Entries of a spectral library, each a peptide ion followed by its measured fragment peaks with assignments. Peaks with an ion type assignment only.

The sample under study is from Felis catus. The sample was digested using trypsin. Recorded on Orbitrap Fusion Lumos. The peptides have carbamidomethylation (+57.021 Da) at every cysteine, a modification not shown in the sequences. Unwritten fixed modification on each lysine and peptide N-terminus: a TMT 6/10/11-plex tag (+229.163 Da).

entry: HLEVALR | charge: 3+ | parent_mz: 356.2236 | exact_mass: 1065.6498
| mass | INTENSITY | annotation |
| :-: | :-: | :-: |
| 102.055 | 10 | imm(E) |
| 110.071 | 11 | imm(H) |
| 157.133 | 12 | int AL-CO |
| 158.092 | 11 | y1-NH3 |
| 171.113 | 3 | int VA |
| 175.118 | 38 | y1 |
| 184.118 | 12 | b1++ |
| 185.127 | 5 | int AL |
| 230.170 | 77 | tag ion |
| 271.176 | 16 | y2-NH3 |
| 288.202 | 12 | y2 |
| 339.234 | 31 | a1 |
| 342.214 | 7 | y3-NH3 |
| 359.240 | 31 | y3 |
| 367.229 | 100 | b1 |
| 452.319 | 5 | a2 |
| 458.308 | 32 | y4 |
| 480.313 | 22 | b2 |
| 569.340 | 14 | y5-H2O |
| 587.349 | 18 | y5 |
| 609.355 | 12 | b3 |
Confidence: confident